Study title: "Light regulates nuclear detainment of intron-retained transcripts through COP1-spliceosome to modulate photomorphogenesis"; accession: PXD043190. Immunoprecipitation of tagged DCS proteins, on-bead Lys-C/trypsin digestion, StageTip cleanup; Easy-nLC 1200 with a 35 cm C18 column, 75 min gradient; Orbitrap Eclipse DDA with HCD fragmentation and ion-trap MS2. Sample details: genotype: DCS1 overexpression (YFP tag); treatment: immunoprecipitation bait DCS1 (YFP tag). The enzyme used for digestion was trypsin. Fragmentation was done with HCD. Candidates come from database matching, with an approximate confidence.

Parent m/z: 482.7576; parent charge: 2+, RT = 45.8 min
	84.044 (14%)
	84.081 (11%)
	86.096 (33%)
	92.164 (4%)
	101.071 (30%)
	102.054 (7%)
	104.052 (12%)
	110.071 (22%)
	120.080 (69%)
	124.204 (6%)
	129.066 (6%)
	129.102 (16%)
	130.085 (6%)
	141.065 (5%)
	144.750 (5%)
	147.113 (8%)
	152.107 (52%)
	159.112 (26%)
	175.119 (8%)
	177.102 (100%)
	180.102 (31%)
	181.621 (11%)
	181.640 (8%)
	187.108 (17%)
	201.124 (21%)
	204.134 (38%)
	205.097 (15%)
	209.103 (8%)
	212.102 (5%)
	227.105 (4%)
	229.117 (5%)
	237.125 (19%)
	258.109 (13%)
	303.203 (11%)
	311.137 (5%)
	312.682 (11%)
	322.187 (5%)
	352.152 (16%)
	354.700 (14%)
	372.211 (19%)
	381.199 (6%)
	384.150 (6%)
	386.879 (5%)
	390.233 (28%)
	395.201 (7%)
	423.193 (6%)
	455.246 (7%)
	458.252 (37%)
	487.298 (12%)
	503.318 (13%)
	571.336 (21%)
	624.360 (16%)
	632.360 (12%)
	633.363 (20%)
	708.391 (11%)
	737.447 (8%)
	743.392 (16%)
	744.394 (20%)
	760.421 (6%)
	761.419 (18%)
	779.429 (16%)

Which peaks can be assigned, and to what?
147.113 -> y(1) +K | 204.134 -> y(2) +G | 303.203 -> y(3) +V | 390.233 -> y(4) +S | 503.318 -> y(5) +I | 632.360 -> y(6) +E | 760.421 -> y(7) +Q | 205.097 -> b(2) +GF | 129.102 -> y(1)-H2O | 130.085 -> y(1)-NH3 | 187.108 -> y(2)-NH3 | 743.392 -> y(7)-NH3 | 177.102 -> a(2) | 84.044 -> immonium E-H2O | 84.081 -> immonium K-NH3 | 86.096 -> immonium L/I | 101.071 -> immonium Q | 102.054 -> immonium E | 120.080 -> immonium F

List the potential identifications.
1. GFQEISVGK 99%

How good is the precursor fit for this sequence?
Theory gives m/z 482.7585; the error is then -2.0 ppm.

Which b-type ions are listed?
b2.

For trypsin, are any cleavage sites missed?
None present.